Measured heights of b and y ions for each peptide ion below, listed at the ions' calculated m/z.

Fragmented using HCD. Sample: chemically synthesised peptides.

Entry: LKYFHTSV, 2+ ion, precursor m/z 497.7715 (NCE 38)
<peaks>
118.086=28 <y1>
205.118=52 <y2>
242.186=34 <b2>
306.166=8 <y3>
405.250=16 <b3>
441.229=11 <y7(2+)>
443.225=100 <y4>
590.293=32 <y5>
689.377=43 <b5>
753.357=42 <y6>
881.452=15 <y7>
</peaks>

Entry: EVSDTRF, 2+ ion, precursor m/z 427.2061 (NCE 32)
<peaks>
166.086=7 <y1>
229.118=3 <b2>
322.187=6 <y2>
423.235=100 <y3>
538.262=22 <y4>
625.294=69 <y5>
</peaks>

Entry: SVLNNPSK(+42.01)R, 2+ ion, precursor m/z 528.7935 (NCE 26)
<peaks>
175.119=6 <y1>
187.108=37 <b2>
265.158=2 <y4(2+)>
300.192=11 <b3>
322.180=3 <y5(2+)>
345.224=3 <y2>
379.201=5 <y6(2+)>
414.235=5 <b4>
432.257=5 <y3>
435.743=33 <y7(2+)>
485.277=1 <y8(2+)>
529.309=100 <y4>
643.352=33 <y5>
757.395=40 <y6>
870.479=30 <y7>
</peaks>

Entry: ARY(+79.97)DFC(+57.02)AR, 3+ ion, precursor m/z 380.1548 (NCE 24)
<peaks>
175.119=26 <y1>
203.597=11 <y3(2+)>
228.146=7 <b2>
246.156=70 <y2>
277.131=4 <y4(2+)>
293.605=40 <b4(2+)>
367.139=8 <b5(2+)>
406.187=100 <y3>
471.175=19 <b3>
534.210=9 <y7(2+)>
553.255=24 <y4>
586.202=86 <b4>
733.271=18 <b5>
</peaks>

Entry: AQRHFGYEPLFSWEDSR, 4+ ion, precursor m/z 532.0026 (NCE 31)
<peaks>
175.119=4 <y1>
262.151=44 <y2>
346.654=6 <y5(2+)>
349.180=4 <b6(2+)>
356.204=4 <b3>
377.178=19 <y3>
390.170=4 <y6(2+)>
430.712=11 <b7(2+)>
493.263=6 <b4>
495.233=69 <b8(2+)>
506.221=49 <y4>
543.759=100 <b9(2+)>
600.301=54 <b10(2+)>
640.331=5 <b5>
673.836=14 <b11(2+)>
692.300=34 <y5>
697.353=4 <b6>
717.352=8 <b12(2+)>
779.332=41 <y6>
860.416=5 <b7>
926.400=14 <y7>
989.459=21 <b8>
1199.596=3 <b10>
</peaks>

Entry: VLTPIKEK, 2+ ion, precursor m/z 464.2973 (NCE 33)
<peaks>
147.113=37 <y1>
213.160=65 <b2>
276.155=13 <y2>
307.697=23 <y5(2+)>
314.207=8 <b3>
358.221=15 <y6(2+)>
404.250=38 <y3>
517.334=14 <y4>
614.387=100 <y5>
715.435=88 <y6>
828.519=17 <y7>
</peaks>

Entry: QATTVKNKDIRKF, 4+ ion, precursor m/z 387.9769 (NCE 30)
<peaks>
166.086=18 <y1>
200.103=1 <b2>
282.187=100 <y4(2+)>
294.181=4 <y2>
339.700=3 <y5(2+)>
350.214=2 <y8(3+)>
383.236=4 <y9(3+)>
403.748=5 <y6(2+)>
416.919=16 <y10(3+)>
419.242=2 <b11(3+)>
450.282=11 <y3>
450.602=15 <y11(3+)>
460.769=14 <y7(2+)>
461.940=9 <b12(3+)>
474.281=3 <y12(3+)>
524.817=32 <y8(2+)>
563.366=17 <y4>
574.351=19 <y9(2+)>
624.875=13 <y10(2+)>
628.359=2 <b11(2+)>
675.399=5 <y11(2+)>
678.393=14 <y5>
806.488=5 <y6>
920.531=7 <y7>
</peaks>

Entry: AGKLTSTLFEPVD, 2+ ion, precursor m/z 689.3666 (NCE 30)
<peaks>
233.113=11 <y2>
257.161=3 <b3>
330.166=100 <y3>
370.245=5 <b4>
386.732=1 <b8(2+)>
459.209=7 <y4>
460.266=2 <b9(2+)>
471.293=9 <b5>
524.787=3 <b10(2+)>
558.325=3 <b6>
573.314=5 <b11(2+)>
659.372=6 <b7>
772.456=18 <b8>
919.525=12 <b9>
1048.567=36 <b10>
</peaks>

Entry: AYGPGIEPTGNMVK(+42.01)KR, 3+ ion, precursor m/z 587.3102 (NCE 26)
<peaks>
175.119=2 <y1>
235.108=13 <b2>
292.129=7 <b3>
536.800=31 <y9(2+)>
601.322=30 <y10(2+)>
657.864=8 <y11(2+)>
686.374=29 <y12(2+)>
734.901=35 <y13(2+)>
763.411=100 <y14(2+)>
844.943=3 <y15(2+)>
874.493=1 <y7>
1072.593=11 <y9>
1201.636=3 <y10>
</peaks>

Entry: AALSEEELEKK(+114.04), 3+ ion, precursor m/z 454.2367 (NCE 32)
<peaks>
131.081=11 <y1(2+)>
143.081=80 <b2>
256.166=18 <b3>
343.198=16 <b4>
389.251=100 <y2>
472.240=15 <b5>
509.756=5 <y7(2+)>
518.293=89 <y3>
553.272=20 <y8(2+)>
609.814=5 <y9(2+)>
631.377=95 <y4>
730.325=7 <b7>
760.420=68 <y5>
889.463=81 <y6>
1018.505=31 <y7>
1105.537=54 <y8>
</peaks>

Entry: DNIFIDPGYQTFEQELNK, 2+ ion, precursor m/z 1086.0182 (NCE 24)
<peaks>
147.113=2 <y1>
230.077=42 <b2>
261.156=9 <y2>
343.161=70 <b3>
374.240=5 <y3>
490.230=58 <b4>
503.282=5 <y4>
603.314=19 <b5>
631.341=6 <y5>
718.341=13 <b6>
727.352=26 <y12(2+)>
760.384=7 <y6>
784.865=10 <y13(2+)>
841.407=2 <y14(2+)>
872.415=1 <b8>
907.452=5 <y7>
914.941=7 <y15(2+)>
971.483=3 <y16(2+)>
1008.500=12 <y8>
1035.478=4 <b9>
1136.558=12 <y9>
1163.537=2 <b10>
1299.622=3 <y10>
1356.643=7 <y11>
1453.696=100 <y12>
1568.723=57 <y13>
1681.807=17 <y14>
1828.875=7 <y15>
</peaks>